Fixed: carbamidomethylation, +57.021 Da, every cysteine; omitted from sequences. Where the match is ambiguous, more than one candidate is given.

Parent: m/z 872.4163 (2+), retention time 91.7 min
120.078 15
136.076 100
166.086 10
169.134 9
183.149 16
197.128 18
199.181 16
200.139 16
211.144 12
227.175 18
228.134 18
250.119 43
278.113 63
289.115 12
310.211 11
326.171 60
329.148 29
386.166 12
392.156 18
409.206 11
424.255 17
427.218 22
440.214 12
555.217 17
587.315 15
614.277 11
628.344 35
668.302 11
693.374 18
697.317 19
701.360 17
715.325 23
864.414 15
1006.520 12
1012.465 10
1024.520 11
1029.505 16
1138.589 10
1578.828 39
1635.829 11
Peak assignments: 166.086: y_1, 329.148: y_2, 1029.505: y_8, 289.115: b_3, 386.166: b_4, 614.277: b_6, 715.325: b_7, 1024.520: b_10, 1138.589: b_11, 1012.465: y_8-NH3, 697.317: b_7-H2O, 1006.520: b_10-H2O, 310.211: int PVI, 326.171: int PLD, 392.156: int NYN, 424.255: int PVIN, 427.218: int PLDT, 440.214: int NPLD, 555.217: int NYNY, 587.315: int PVINY, 701.360: int PVINYN, 120.078: imm. F, 136.076: imm. Y
Proposed sequence: SSNPLDTPVINYNYF
Estimated confidence: 0.99
Calculated monoisotopic mass: 1742.8152 Da; Precursor error: +1.7 ppm; Share of listed intensity explained: 57%; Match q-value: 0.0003; Organism: Sordaria macrospora; Observed mass: 1742.818 Da; Cleavage: one end was not made by the enzyme; Order not shown by the fragments: S1-N3, L5-D6, P8-I10, Y12-N13

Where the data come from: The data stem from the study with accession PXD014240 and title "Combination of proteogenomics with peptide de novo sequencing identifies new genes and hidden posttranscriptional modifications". The biological source of the sample is Sordaria macrospora. Experimental condition: strain: R19027 (wild type); genotype: wild type; genome: PRJNA391581; material: mycelium; time: 7 days; medium: BMM liquid medium; method: trypsin digestion, pH 8. Peptides were produced with trypsin as the protease.